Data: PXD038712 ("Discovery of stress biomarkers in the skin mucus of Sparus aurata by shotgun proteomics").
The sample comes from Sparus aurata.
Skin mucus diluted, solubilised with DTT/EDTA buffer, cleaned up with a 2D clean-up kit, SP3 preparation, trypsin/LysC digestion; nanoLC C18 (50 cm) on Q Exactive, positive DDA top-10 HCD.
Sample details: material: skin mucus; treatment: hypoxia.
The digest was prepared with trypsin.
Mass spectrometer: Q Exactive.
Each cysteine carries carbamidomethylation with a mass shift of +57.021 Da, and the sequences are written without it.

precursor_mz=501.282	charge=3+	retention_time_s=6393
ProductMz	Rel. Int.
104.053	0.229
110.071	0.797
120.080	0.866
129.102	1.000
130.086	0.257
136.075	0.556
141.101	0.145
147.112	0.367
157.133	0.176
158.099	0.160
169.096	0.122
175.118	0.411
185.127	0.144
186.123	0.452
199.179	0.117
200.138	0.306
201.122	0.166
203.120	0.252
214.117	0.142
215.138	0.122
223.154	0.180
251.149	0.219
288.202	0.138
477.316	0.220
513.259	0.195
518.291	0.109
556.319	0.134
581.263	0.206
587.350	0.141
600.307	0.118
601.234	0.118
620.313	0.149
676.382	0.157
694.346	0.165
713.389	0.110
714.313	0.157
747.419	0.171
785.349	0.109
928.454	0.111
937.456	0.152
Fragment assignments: y1 +R at 175.118, y5 at 581.263, y6 +L at 694.346, y8 +PH at 928.454, y9++ +P at 513.259, b2 +HL at 251.149, b4 +II at 477.316, a2 at 223.154, imm(H) at 110.071, imm(Y) at 136.075
What it could be: {"HLIIPPHLGYGER": "99%"}
Mods: none; Chemical formula: C70H108N20O17; Calculated monoisotopic mass: 1500.8201 Da; Explained intensity: 31%; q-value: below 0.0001; Taxon: Sparus aurata; Measured neutral mass: 1500.824 Da; Order taken from the database: H1-L2, P6-H7, G9-E12